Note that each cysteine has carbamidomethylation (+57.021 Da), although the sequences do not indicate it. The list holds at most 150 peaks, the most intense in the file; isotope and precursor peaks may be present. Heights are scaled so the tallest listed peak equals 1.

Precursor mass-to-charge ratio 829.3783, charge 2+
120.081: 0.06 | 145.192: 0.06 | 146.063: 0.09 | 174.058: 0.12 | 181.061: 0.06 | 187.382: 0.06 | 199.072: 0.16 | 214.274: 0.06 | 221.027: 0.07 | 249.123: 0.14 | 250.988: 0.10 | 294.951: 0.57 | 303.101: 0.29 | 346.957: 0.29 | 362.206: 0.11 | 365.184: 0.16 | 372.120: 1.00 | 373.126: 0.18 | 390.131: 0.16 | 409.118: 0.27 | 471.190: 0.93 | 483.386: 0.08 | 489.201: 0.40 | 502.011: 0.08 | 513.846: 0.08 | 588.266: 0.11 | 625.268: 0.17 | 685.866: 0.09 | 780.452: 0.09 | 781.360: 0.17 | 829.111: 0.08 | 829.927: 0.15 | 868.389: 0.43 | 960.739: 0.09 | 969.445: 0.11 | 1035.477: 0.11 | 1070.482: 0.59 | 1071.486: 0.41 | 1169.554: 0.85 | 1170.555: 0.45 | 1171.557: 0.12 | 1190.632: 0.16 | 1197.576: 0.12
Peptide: [+42.0106]-MESVVTTSGVMESMK
Certainty: 99%
Next best: nothing close
Chemical formula: C67H116N16O26S3 | Calculated monoisotopic mass: 1656.7409 Da | Mass error: +0.7 ppm | Matched intensity: 68% | Species: Homo sapiens | Measured neutral mass: 1656.742 Da | Order not shown by the fragments: G9-V10, M11-E12, S13-K15
Fragment assignments:
372.120,b3-18
471.190,b4-18
1169.554,y11
1070.482,y10
1170.555,y11+i
868.389,y8
1071.486,y10+i
489.201,b4
303.101,b2
373.126,b3-18+i
625.268,y5
781.360,y7
365.184,y3
390.131,b3
174.058,b1
1171.557,y11+2i
588.266,b5
969.445,y9
146.063,a1

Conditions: The sample derives from Homo sapiens. Frag. method: HCD.